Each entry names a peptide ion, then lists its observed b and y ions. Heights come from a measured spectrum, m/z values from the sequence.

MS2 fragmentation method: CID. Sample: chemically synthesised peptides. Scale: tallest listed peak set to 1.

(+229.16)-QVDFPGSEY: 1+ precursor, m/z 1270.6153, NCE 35
(358.229,0.030) <b1>;(457.297,0.100) <b2>;(552.230,0.040) <y5>
(572.324,1.000) <b3>;(699.298,0.050) <y6>;(719.393,0.630) <b4>
(816.445,0.040) <b5>;(873.467,0.070) <b6>;(960.499,0.120) <b7>
(1089.541,0.500) <b8>

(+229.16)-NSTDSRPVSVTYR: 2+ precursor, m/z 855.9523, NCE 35
(338.182,0.010) <y2>;(344.213,0.030) <b1>;(431.245,0.030) <b2>
(439.230,0.020) <y3>;(489.280,0.020) <y8²⁺>;(532.796,0.210) <y9²⁺>
(543.791,0.010) <b8²⁺>;(590.309,0.020) <y10²⁺>;(625.330,0.020) <y5>
(636.841,0.040) <b10²⁺>;(647.320,1.000) <b4>;(684.349,0.030) <y12²⁺>
(687.365,0.050) <b11²⁺>;(734.352,0.030) <b5>;(768.896,0.110) <b12²⁺>
(821.452,0.220) <y7>;(890.453,0.100) <b6>;(1064.585,0.540) <y9>
(1272.675,0.050) <b10>;(1280.659,0.020) <y11>;(1536.786,0.040) <b12>

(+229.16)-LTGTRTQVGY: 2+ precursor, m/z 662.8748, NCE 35
(239.103,0.080) <y2>;(338.171,0.030) <y3>;(343.254,0.350) <b1>
(362.193,0.030) <y6²⁺>;(379.740,0.170) <b5²⁺>;(412.717,0.260) <y7²⁺>
(430.264,0.080) <b6²⁺>;(441.227,0.010) <y8²⁺>;(444.302,0.140) <b2>
(466.230,0.020) <y4>;(494.293,0.490) <b7²⁺>;(501.323,0.090) <b3>
(543.827,0.340) <b8²⁺>;(572.338,0.400) <b9²⁺>;(602.371,0.210) <b4>
(723.378,0.070) <y6>;(758.472,0.100) <b5>;(824.426,0.110) <y7>
(859.520,0.030) <b6>;(881.448,0.360) <y8>;(982.495,1.000) <y9>
(987.578,0.060) <b7>;(1086.647,0.030) <b8>;(1143.668,0.020) <b9>

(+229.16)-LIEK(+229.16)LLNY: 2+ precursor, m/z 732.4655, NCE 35
(296.124,0.010) <y2>;(343.254,0.170) <b1>;(409.208,0.010) <y3>
(440.279,0.010) <y5²⁺>;(456.338,0.110) <b2>;(471.823,0.250) <b4²⁺>
(504.800,0.010) <y6²⁺>;(522.292,0.010) <y4>;(528.365,0.620) <b5²⁺>
(561.342,0.010) <y7²⁺>;(585.381,1.000) <b3>;(641.929,0.660) <b7²⁺>
(879.550,0.140) <y5>;(942.639,0.030) <b4>;(1008.593,0.160) <y6>
(1055.723,0.040) <b5>;(1121.677,0.200) <y7>;(1168.807,0.050) <b6>

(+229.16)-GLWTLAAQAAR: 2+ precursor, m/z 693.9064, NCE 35
(246.156,0.040) <y2>;(258.648,0.090) <y5²⁺>;(287.192,0.380) <b1>
(317.193,0.030) <y3>;(400.276,0.770) <b2>;(445.252,0.070) <y4>
(516.289,0.180) <y5>;(586.355,0.440) <b3>;(587.326,0.450) <y6>
(687.403,0.200) <b4>;(700.410,0.190) <y7>;(800.487,0.610) <b5>
(801.458,0.810) <y8>;(871.524,0.550) <b6>;(942.561,0.340) <b7>
(987.537,1.000) <y9>;(1070.620,0.230) <b8>;(1100.621,0.220) <y10>
(1141.657,0.260) <b9>;(1212.694,0.220) <b10>

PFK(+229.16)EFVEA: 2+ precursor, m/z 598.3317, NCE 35
(219.098,0.070) <y2>;(245.128,0.040) <b2>;(318.166,0.050) <y3>
(366.218,0.330) <b4²⁺>;(439.752,0.480) <b5²⁺>;(465.234,0.020) <y4>
(476.271,0.200) <y6²⁺>;(489.287,1.000) <b6²⁺>;(549.805,0.080) <y7²⁺>
(553.808,0.870) <b7²⁺>;(602.386,0.280) <b3>;(731.429,0.280) <b4>
(878.497,0.250) <b5>;(951.535,0.100) <y6>;(977.566,0.210) <b6>
(1098.603,0.010) <y7>

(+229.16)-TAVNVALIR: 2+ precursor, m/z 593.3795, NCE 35
(175.119,0.180) <y1>;(288.203,0.050) <y2>;(331.218,0.250) <b1>
(401.287,0.070) <y3>;(402.255,0.260) <b2>;(472.324,0.130) <y4>
(501.323,0.220) <b3>;(571.393,0.750) <y5>;(615.366,0.560) <b4>
(685.436,0.290) <y6>;(714.435,0.360) <b5>;(784.504,0.330) <y7>
(785.472,1.000) <b6>;(855.541,0.610) <y8>;(898.556,0.900) <b7>
(1011.640,0.450) <b8>

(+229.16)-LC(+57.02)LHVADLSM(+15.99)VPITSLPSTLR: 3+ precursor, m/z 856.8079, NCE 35
(343.254,0.010) <b1>;(377.218,0.030) <b4²⁺>;(426.752,0.030) <b5²⁺>
(462.270,0.030) <b6²⁺>;(494.295,0.010) <y9²⁺>;(519.784,0.100) <b7²⁺>
(542.822,0.040) <y10²⁺>;(573.336,0.170) <y5>;(576.326,0.050) <b8²⁺>
(592.356,0.020) <y11²⁺>;(616.369,0.010) <b3>;(619.842,0.110) <b9²⁺>
(686.420,0.050) <y6>;(693.360,0.370) <b10²⁺>;(709.390,0.010) <y13²⁺>
(742.894,1.000) <b11²⁺>;(753.428,0.040) <b4>;(773.452,0.060) <y7>
(791.420,0.040) <b12²⁺>;(823.445,0.020) <y15²⁺>;(847.962,0.020) <b13²⁺>
(874.499,0.060) <y8>;(898.486,0.050) <b14²⁺>;(923.533,0.020) <b6>
(942.002,0.020) <b15²⁺>;(987.583,0.020) <y9>;(998.544,0.080) <b16²⁺>
(1038.560,0.020) <b7>;(1084.636,0.610) <y10>;(1090.586,0.020) <b18²⁺>
(1141.110,0.010) <b19²⁺>;(1151.644,0.020) <b8>;(1183.704,0.070) <y11>
(1197.652,0.020) <b20²⁺>;(1330.740,0.030) <y12>;(1417.772,0.010) <y13>
(1484.780,0.040) <b11>

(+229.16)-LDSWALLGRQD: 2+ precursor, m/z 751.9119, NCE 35
(343.254,0.120) <b1>;(386.719,0.030) <y7²⁺>;(418.204,0.020) <y3>
(458.281,0.790) <b2>;(475.226,0.140) <y4>;(523.275,0.020) <y9²⁺>
(545.313,0.120) <b3>;(580.788,0.020) <y10²⁺>;(588.310,0.150) <y5>
(621.364,1.000) <b9²⁺>;(685.393,0.980) <b10²⁺>;(701.394,0.230) <y6>
(731.393,0.180) <b4>;(772.431,0.150) <y7>;(802.430,0.400) <b5>
(915.514,0.490) <b6>;(958.510,0.120) <y8>;(1028.598,0.370) <b7>
(1045.542,0.910) <y9>;(1085.619,0.090) <b8>;(1160.569,0.230) <y10>
(1241.720,0.020) <b9>

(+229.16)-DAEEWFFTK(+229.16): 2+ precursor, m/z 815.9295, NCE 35
(345.197,0.380) <b1>;(376.276,0.370) <y1>;(416.234,0.190) <b2>
(477.323,0.430) <y2>;(543.795,0.040) <y6²⁺>;(545.277,0.600) <b3>
(624.392,0.750) <y3>;(674.319,1.000) <b4>;(771.460,0.900) <y4>
(860.399,0.630) <b5>;(957.540,0.900) <y5>;(1007.467,0.640) <b6>
(1086.582,0.570) <y6>;(1154.536,0.410) <b7>;(1215.625,0.260) <y7>
(1255.583,0.160) <b8>;(1286.662,0.430) <y8>

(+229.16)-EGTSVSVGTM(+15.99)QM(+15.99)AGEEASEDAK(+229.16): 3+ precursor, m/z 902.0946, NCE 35
(359.213,0.054) <b1>;(376.276,0.303) <y1>;(447.313,0.161) <y2>
(489.751,0.036) <y7²⁺>;(517.282,0.036) <b3>;(554.272,0.036) <y8²⁺>
(562.340,0.268) <y3>;(582.783,0.036) <y9²⁺>;(604.314,0.054) <b4>
(618.301,0.071) <y10²⁺>;(691.382,0.268) <y4>;(703.382,0.518) <b5>
(755.848,0.125) <y12²⁺>;(778.414,0.464) <y5>;(790.414,0.268) <b6>
(829.366,0.071) <y13²⁺>;(849.452,0.679) <y6>;(879.890,1.000) <y14²⁺>
(889.483,0.411) <b7>;(908.401,0.018) <y15²⁺>;(946.504,0.107) <b8>
(957.935,0.107) <y16²⁺>;(978.494,0.232) <y7>;(1001.451,0.250) <y17²⁺>
(1047.552,0.089) <b9>;(1107.537,0.071) <y8>;(1164.558,0.268) <y9>
(1173.536,0.036) <y21²⁺>;(1194.587,0.107) <b10>;(1235.595,0.107) <y10>
(1322.646,0.054) <b11>;(1382.631,0.036) <y11>;(1469.681,0.036) <b12>
(1540.719,0.054) <b13>;(1726.782,0.018) <b15>

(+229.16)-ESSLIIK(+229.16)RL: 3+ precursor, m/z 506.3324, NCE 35
(359.213,0.143) <b1>;(533.277,0.286) <b3>;(579.892,0.857) <y8²⁺>
(615.397,0.857) <b7²⁺>;(645.461,0.143) <y3>;(646.361,1.000) <b4>
(758.545,0.143) <y4>;(759.445,0.571) <b5>